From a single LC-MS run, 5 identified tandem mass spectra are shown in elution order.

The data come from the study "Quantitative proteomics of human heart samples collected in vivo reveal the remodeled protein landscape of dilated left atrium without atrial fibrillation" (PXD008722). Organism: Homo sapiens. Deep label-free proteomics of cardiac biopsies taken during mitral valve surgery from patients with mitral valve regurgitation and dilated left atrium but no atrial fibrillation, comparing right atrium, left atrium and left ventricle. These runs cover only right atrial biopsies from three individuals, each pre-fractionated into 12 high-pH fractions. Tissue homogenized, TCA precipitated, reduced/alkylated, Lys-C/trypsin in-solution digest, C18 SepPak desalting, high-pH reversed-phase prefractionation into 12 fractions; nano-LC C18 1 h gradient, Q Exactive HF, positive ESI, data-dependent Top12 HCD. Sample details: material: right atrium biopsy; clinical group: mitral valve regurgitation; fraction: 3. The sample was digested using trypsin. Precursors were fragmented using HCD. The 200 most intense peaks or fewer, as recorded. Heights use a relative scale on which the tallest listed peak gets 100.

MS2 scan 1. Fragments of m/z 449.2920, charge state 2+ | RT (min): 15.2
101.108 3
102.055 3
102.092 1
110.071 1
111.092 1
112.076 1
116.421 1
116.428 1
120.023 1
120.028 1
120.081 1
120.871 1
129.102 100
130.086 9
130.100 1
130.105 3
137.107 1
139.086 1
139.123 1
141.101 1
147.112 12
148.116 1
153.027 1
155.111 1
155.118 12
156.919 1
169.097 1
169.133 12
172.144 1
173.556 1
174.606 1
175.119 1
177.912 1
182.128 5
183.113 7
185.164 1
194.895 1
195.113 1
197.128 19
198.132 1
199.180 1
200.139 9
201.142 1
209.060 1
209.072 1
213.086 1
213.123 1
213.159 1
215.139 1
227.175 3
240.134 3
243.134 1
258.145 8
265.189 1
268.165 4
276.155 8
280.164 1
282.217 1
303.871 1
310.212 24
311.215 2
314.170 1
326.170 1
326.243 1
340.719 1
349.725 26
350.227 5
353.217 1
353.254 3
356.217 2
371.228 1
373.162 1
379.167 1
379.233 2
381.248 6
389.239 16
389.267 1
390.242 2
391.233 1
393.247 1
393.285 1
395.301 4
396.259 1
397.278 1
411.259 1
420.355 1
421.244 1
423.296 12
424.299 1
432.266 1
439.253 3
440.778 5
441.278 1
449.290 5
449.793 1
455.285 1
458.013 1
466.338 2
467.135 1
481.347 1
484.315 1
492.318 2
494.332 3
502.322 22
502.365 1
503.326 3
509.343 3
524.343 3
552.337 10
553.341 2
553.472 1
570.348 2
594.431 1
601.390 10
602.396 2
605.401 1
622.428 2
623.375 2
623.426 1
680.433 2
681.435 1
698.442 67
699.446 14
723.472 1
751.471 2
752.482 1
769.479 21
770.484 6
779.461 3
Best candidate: KAPVILEK, probability 0.99
Calculated mass: 896.5695 Da
Species: Homo sapiens
Residues whose order the peaks leave open: none
Labelled peaks: 101.108 a1, 102.055 immonium E, 129.102 y1-H2O, 130.086 y1-NH3, 130.105 y1-H2O isotope, 141.101 int(AP-CO), 147.112 y1, 148.116 y1 isotope, 169.097 int(AP), 169.133 int(PV-CO), 172.144 a2, 182.128 b2-H2O, 183.113 b2-NH3, 185.164 int(VI-CO), 197.128 int(PV), 198.132 int(PV) isotope, 199.180 int(IL-CO), 200.139 b2, 201.142 b2 isotope, 213.159 int(VI), 215.139 int(LE-CO), 227.175 int(IL), 243.134 int(LE), 258.145 y2-H2O, 268.165 int(APV), 276.155 y2, 280.164 b3-NH3, 310.212 int(PVI), 311.215 int(PVI) isotope, 326.243 int(VIL), 340.719 y6-H2O(2+), 349.725 y6(2+), 350.227 y6(2+) isotope, 356.217 int(ILE), 371.228 y3-H2O, 379.233 b4-NH3, 381.248 int(APVI), 389.239 y3, 390.242 y3 isotope, 396.259 b4, 423.296 int(PVIL), 424.299 int(PVIL) isotope, 440.778 p-NH3(2+), 441.278 p-NH3(2+) isotope, 449.290 p(2+), 449.793 p(2+) isotope, 455.285 int(VILE), 481.347 a5, 484.315 y4-H2O, 492.318 b5-NH3, 502.322 y4, 503.326 y4 isotope, 509.343 b5, 552.337 int(PVILE), 553.341 int(PVILE) isotope, 594.431 a6, 601.390 y5, 602.396 y5 isotope, 605.401 b6-NH3, 622.428 b6, 623.426 b6 isotope, 680.433 y6-H2O, 681.435 y6-H2O isotope, 698.442 y6, 699.446 y6 isotope, 723.472 a7, 751.471 b7, 769.479 y7, 770.484 y7 isotope

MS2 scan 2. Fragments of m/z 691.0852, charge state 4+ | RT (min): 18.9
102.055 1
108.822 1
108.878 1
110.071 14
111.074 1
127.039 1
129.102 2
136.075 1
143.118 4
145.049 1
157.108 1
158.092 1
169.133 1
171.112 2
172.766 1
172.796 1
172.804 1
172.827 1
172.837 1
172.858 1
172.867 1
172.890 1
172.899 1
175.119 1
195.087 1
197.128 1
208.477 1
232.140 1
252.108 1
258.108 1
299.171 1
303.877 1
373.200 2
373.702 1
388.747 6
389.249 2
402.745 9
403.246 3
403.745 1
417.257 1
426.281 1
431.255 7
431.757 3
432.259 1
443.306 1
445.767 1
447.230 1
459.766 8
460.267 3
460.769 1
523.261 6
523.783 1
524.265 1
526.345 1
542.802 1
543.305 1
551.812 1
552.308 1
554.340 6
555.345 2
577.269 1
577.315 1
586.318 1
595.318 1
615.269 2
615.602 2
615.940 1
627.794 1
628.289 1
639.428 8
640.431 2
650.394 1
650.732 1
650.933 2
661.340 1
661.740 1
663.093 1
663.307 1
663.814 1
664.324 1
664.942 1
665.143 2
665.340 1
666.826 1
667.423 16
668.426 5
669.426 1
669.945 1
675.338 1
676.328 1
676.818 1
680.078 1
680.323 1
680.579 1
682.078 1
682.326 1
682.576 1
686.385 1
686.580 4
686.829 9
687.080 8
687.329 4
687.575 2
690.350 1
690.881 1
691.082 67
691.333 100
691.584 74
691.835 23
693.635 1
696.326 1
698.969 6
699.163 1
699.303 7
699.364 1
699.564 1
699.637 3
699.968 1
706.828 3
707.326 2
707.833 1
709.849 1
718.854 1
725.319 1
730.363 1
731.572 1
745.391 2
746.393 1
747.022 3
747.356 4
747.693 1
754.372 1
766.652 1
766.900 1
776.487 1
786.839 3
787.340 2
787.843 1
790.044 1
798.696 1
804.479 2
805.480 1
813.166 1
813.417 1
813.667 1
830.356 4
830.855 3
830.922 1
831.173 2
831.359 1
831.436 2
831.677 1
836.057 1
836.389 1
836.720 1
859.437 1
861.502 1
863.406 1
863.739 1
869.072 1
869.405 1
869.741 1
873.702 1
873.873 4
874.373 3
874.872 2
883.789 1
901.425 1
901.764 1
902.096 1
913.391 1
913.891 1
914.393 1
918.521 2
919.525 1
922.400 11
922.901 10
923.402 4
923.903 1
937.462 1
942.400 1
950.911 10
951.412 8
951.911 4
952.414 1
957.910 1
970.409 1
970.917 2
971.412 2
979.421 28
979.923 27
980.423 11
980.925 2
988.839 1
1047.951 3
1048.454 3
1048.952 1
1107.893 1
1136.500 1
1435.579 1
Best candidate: RVLGQLHGGPSSC(+57.02)SATGTNRSDQYGR, probability 0.99
Calculated mass: 2760.3110 Da
Species: Achromobacter lyticus
Residues whose order the peaks leave open: L3-G4, G17-R20, S21-D22, Q23-Y24
Labelled peaks: 110.071 immonium H, 111.074 immonium H isotope, 136.075 immonium Y, 143.118 int(LG-CO), 157.108 y1-H2O, 158.092 y1-NH3, 171.112 int(LG), 175.119 y1, 195.087 int(HG), 232.140 y2, 252.108 int(HGG), 299.171 int(LGQ), 402.745 b7(2+), 403.246 b7(2+) isotope, 403.745 b7(2+) 2nd isotope, 426.281 b4, 431.255 b8(2+), 431.757 b8(2+) isotope, 432.259 b8(2+) 2nd isotope, 459.766 b9(2+), 460.267 b9(2+) isotope, 460.769 b9(2+) 2nd isotope, 523.261 y4, 524.265 y4 isotope, 526.345 a5, 542.802 b11-H2O(2+), 543.305 b11-H2O(2+) isotope, 551.812 b11(2+), 552.308 b11(2+) isotope, 554.340 b5, 555.345 b5 isotope, 577.269 y10(2+), 586.318 b12-H2O(2+), 595.318 b12(2+), 615.269 y17(3+), 615.602 y17(3+) isotope, 615.940 y17(3+) 2nd isotope, 627.794 y11(2+), 639.428 a6, 640.431 a6 isotope, 650.394 b6-NH3, 663.307 y12(2+), 663.814 y12(2+) isotope, 666.826 b13-NH3(2+), 667.423 b6, 668.426 b6 isotope, 669.426 b6 2nd isotope, 675.338 b13(2+), 686.580 p-H2O(4+), 686.829 p-NH3(4+), 687.080 p-NH3(4+) isotope, 687.329 p-NH3(4+) 2nd isotope, 687.575 p-NH3(4+) 3rd isotope, 691.082 p(4+), 691.333 p(4+) isotope, 691.584 p(4+) 2nd isotope, 691.835 p(4+) 3rd isotope, 698.969 y20(3+), 699.303 y20(3+) isotope, 699.637 y20(3+) 2nd isotope, 699.968 y20(3+) 3rd isotope, 706.828 y13(2+), 707.326 y13(2+) isotope, 707.833 y13(2+) 2nd isotope, 709.849 b14-H2O(2+), 718.854 b14(2+), 725.319 y6, 747.022 b22(3+), 747.356 b22(3+) isotope, 747.693 b22(3+) 2nd isotope, 754.372 b15(2+), 776.487 a7, 786.839 y14(2+), 787.340 y14(2+) isotope, 787.843 y14(2+) 2nd isotope, 804.479 b7, 805.480 b7 isotope, 830.356 y15(2+), 830.855 y15(2+) isotope, 831.359 y15(2+) 2nd isotope, 836.057 y24(3+), 836.389 y24(3+) isotope, 836.720 y24(3+) 2nd isotope, 861.502 b8, 863.406 y7-H2O, 869.072 y25(3+), 869.405 y25(3+) isotope, 869.741 y25(3+) 2nd isotope, 873.873 y16(2+), 874.373 y16(2+) isotope, 874.872 y16(2+) 2nd isotope, 913.391 y17-H2O(2+), 913.891 y17-NH3(2+), 914.393 y17-NH3(2+) isotope, 918.521 b9, 919.525 b9 isotope, 922.400 y17(2+), 922.901 y17(2+) isotope, 923.402 y17(2+) 2nd isotope, 923.903 y17(2+) 3rd isotope, 942.400 y18-NH3(2+), 950.911 y18(2+), 951.412 y18(2+) isotope, 951.911 y18(2+) 2nd isotope, 952.414 y18(2+) 3rd isotope, 970.409 y19-H2O(2+), 970.917 y19-NH3(2+), 971.412 y19-NH3(2+) isotope, 979.421 y19(2+), 979.923 y19(2+) isotope, 980.423 y19(2+) 2nd isotope, 980.925 y19(2+) 3rd isotope, 1047.951 y20(2+), 1048.454 y20(2+) isotope, 1048.952 y20(2+) 2nd isotope, 1136.500 y10-NH3

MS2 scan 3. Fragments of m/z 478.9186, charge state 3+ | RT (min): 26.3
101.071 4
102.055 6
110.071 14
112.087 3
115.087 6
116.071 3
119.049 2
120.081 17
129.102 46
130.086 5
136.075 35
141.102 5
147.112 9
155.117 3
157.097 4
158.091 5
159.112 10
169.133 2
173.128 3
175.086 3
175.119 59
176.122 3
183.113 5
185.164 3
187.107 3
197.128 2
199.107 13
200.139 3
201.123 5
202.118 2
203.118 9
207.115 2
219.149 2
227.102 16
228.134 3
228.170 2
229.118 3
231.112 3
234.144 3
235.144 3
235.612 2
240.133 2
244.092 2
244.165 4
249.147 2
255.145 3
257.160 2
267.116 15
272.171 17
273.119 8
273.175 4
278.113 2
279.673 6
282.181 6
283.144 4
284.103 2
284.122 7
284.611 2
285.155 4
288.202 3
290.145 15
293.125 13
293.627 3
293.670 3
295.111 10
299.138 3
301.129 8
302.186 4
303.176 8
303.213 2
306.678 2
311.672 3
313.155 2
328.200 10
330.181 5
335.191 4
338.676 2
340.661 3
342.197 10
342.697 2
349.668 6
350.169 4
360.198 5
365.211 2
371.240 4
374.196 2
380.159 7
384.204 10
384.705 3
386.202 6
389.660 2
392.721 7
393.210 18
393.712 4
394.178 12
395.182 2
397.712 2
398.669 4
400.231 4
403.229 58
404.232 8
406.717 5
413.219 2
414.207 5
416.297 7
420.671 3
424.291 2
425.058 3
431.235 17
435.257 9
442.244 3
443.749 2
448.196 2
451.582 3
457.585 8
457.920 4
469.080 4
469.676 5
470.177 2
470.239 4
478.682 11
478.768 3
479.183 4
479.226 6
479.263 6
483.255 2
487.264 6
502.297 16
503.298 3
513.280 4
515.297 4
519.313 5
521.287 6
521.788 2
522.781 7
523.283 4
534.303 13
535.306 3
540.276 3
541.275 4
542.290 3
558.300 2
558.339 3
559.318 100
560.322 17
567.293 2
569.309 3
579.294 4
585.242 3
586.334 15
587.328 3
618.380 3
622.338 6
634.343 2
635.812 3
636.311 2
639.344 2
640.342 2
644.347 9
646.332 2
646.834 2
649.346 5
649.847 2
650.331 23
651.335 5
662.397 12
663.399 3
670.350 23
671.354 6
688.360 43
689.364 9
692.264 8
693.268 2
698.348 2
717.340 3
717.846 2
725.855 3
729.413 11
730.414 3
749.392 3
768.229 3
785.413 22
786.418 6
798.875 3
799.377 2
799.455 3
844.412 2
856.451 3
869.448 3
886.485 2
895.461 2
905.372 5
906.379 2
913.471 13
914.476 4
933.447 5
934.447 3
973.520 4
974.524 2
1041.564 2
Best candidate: M(+15.99)FVKGAPEGVIDR, probability 0.99
Calculated mass: 1433.7337 Da
Residues whose order the peaks leave open: M1-F2
Labelled peaks: 102.055 immonium E, 112.087 immonium R-NH3, 120.081 immonium F, 129.102 int(GV-CO), 157.097 int(GV), 158.091 y1-NH3, 175.119 y1, 176.122 y1 isotope, 199.107 int(PE-CO), 201.123 int(ID-CO), 202.118 y3(2+), 227.102 int(PE), 228.170 int(VK), 229.118 int(ID), 231.112 b2-CH4SO, 257.160 int(KGA), 267.116 a2, 273.119 y2-NH3, 284.122 int(PEG), 290.145 y2, 295.111 b2, 330.181 b3-CH4SO, 374.196 b7(2+), 384.204 y7-H2O(2+), 384.705 y7-H2O(2+) isotope, 386.202 y3-NH3, 393.210 y7(2+), 393.712 y7(2+) isotope, 394.178 b3, 395.182 b3 isotope, 403.229 y3, 404.232 y3 isotope, 457.585 p-CH4SO(3+), 457.920 p-CH4SO(3+) isotope, 502.297 y4, 503.298 y4 isotope, 515.297 b5-CH4SO, 521.287 y10(2+), 521.788 y10(2+) isotope, 542.290 y5-NH3, 559.318 y5, 560.322 y5 isotope, 579.294 b5, 586.334 b6-CH4SO, 622.338 a6, 650.331 b6, 651.335 b6 isotope, 670.350 y6-H2O, 671.354 y6-H2O isotope, 688.360 y6, 689.364 y6 isotope, 785.413 y7, 786.418 y7 isotope, 856.451 y8, 869.448 b9-CH4SO, 895.461 y9-H2O, 913.471 y9, 914.476 y9 isotope, 933.447 b9, 934.447 b9 isotope, 1041.564 y10

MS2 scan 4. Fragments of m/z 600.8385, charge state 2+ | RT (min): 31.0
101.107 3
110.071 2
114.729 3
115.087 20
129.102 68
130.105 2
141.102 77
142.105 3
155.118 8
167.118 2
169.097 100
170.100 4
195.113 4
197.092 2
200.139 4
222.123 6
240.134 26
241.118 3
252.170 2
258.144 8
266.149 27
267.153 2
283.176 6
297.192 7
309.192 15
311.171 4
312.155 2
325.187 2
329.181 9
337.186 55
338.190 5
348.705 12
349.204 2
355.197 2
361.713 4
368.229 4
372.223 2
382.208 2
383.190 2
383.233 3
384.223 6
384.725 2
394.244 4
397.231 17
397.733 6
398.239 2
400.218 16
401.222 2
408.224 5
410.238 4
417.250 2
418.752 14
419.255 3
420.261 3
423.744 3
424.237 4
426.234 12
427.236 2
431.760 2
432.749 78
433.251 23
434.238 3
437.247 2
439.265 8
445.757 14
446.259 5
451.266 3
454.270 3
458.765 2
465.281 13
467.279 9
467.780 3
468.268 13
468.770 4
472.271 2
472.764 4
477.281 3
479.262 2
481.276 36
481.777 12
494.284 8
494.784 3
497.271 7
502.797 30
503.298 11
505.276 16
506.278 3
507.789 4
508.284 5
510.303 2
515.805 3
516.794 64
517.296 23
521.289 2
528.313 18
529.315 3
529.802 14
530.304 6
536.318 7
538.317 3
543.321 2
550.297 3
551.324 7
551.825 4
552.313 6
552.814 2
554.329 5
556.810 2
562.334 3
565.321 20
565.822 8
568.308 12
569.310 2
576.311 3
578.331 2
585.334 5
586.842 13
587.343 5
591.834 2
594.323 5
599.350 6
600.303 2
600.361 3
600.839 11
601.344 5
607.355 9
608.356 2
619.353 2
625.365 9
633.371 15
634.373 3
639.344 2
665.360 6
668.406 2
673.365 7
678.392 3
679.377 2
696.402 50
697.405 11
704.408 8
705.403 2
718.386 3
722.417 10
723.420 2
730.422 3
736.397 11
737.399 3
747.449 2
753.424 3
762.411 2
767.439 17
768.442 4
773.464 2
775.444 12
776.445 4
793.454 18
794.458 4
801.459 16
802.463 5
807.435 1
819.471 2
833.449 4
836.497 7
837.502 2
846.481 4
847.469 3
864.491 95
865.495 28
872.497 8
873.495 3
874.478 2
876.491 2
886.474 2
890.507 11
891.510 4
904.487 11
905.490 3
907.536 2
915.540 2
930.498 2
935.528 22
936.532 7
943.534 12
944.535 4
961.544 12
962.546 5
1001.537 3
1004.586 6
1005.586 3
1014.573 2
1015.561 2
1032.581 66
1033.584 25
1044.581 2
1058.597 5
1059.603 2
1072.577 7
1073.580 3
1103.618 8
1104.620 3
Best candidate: KEAAALEQGRK, probability 0.90
Calculated mass: 1199.6622 Da
Species: Homo sapiens
Residues whose order the peaks leave open: L6-K11
Labelled peaks: 101.107 a1, 129.102 y1-H2O, 130.105 y1-H2O isotope, 240.134 b2-H2O, 241.118 b2-NH3, 258.144 b2, 311.171 b3-H2O, 312.155 b3-NH3, 329.181 b3, 372.223 a4, 382.208 b4-H2O, 383.190 b4-NH3, 400.218 b4, 401.222 b4 isotope, 472.271 y9(2+), 591.834 p-H2O(2+), 600.839 p(2+), 601.344 p(2+) isotope, 730.422 y6, 801.459 y7, 802.463 y7 isotope, 872.497 y8, 873.495 y8 isotope, 943.534 y9, 944.535 y9 isotope, 1072.577 y10, 1073.580 y10 isotope

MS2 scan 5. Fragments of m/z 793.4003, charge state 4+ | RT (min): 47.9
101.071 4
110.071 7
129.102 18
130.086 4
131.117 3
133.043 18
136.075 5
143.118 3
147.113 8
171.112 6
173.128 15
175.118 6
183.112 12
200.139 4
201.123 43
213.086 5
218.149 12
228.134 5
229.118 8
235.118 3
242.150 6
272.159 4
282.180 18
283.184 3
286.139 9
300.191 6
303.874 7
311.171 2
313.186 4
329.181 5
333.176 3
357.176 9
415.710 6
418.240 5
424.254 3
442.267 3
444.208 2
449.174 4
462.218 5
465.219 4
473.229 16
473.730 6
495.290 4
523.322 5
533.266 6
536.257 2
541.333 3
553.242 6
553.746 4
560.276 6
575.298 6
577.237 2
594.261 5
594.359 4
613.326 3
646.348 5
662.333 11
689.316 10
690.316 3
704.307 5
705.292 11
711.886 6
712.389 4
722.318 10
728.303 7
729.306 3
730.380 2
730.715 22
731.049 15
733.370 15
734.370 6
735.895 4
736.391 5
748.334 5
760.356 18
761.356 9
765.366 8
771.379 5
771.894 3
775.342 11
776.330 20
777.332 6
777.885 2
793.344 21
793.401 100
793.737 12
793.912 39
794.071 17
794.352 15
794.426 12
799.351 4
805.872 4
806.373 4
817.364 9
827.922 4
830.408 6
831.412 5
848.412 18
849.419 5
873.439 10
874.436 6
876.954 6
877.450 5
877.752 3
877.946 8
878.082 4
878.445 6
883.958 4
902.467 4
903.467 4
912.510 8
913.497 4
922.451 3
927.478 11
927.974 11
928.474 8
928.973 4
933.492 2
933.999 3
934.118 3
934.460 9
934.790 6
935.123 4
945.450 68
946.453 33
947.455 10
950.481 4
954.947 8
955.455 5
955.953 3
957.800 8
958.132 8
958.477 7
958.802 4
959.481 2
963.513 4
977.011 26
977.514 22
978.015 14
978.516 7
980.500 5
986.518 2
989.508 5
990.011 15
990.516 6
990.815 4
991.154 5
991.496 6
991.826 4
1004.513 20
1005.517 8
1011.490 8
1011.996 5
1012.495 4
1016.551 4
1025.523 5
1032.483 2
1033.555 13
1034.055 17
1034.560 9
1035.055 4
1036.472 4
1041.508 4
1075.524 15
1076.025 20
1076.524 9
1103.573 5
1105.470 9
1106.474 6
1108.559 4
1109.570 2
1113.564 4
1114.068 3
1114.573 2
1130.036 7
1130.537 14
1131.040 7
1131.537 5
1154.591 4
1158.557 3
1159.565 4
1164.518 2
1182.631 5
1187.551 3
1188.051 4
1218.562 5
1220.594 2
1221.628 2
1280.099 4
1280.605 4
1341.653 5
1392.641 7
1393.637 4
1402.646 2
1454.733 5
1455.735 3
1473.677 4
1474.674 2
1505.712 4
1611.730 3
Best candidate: VTVAGLAGKDPVQC(+57.02)SRDVVIC(+57.02)PDASLEDAK, probability 0.99
Calculated mass: 3169.5747 Da
Species: Homo sapiens
Residues whose order the peaks leave open: V1-T2, G5-L6, G8-K9, P11-D17, P22-D23
Labelled peaks: 101.071 immonium Q, 129.102 y1-H2O, 130.086 y1-NH3, 133.043 immonium C(cam), 143.118 int(VA-CO), 147.113 y1, 171.112 int(VA), 173.128 a2, 183.112 b2-H2O, 200.139 y2-H2O, 201.123 b2, 213.086 int(DP), 218.149 y2, 228.134 int(VQ), 242.150 int(AGL), 272.159 int(TVA), 282.180 b3-H2O, 283.184 b3-H2O isotope, 300.191 b3, 313.186 int(AGLA), 329.181 int(TVAG), 333.176 y3, 444.208 y4-H2O, 462.218 y4, 473.229 y9(2+), 473.730 y9(2+) isotope, 523.322 b6-H2O, 541.333 b6, 553.242 y10(2+), 553.746 y10(2+) isotope, 575.298 y5, 594.359 b7-H2O, 662.333 y6, 733.370 y7, 734.370 y7 isotope, 793.401 p(4+), 877.946 b17(2+), 878.445 b17(2+) isotope, 912.510 b10, 927.478 b18(2+), 927.974 b18(2+) isotope, 928.474 b18(2+) 2nd isotope, 928.973 b18(2+) 3rd isotope, 934.118 y26(3+), 934.460 y26(3+) isotope, 934.790 y26(3+) 2nd isotope, 935.123 y26(3+) 3rd isotope, 945.450 y9, 946.453 y9 isotope, 947.455 y9 2nd isotope, 957.800 y27(3+), 958.132 y27(3+) isotope, 977.011 b19(2+), 977.514 b19(2+) isotope, 978.015 b19(2+) 2nd isotope, 978.516 b19(2+) 3rd isotope, 990.815 y28(3+), 991.154 y28(3+) isotope, 991.496 y28(3+) 2nd isotope, 991.826 y28(3+) 3rd isotope, 1033.555 b20(2+), 1034.055 b20(2+) isotope, 1034.560 b20(2+) 2nd isotope, 1035.055 b20(2+) 3rd isotope, 1105.470 y10, 1106.474 y10 isotope, 1113.564 b21(2+), 1114.068 b21(2+) isotope, 1114.573 b21(2+) 2nd isotope, 1130.036 y20(2+), 1130.537 y20(2+) isotope, 1131.040 y20(2+) 2nd isotope, 1131.537 y20(2+) 3rd isotope, 1187.551 y21(2+), 1188.051 y21(2+) isotope, 1218.562 y11, 1280.099 y23(2+), 1280.605 y23(2+) isotope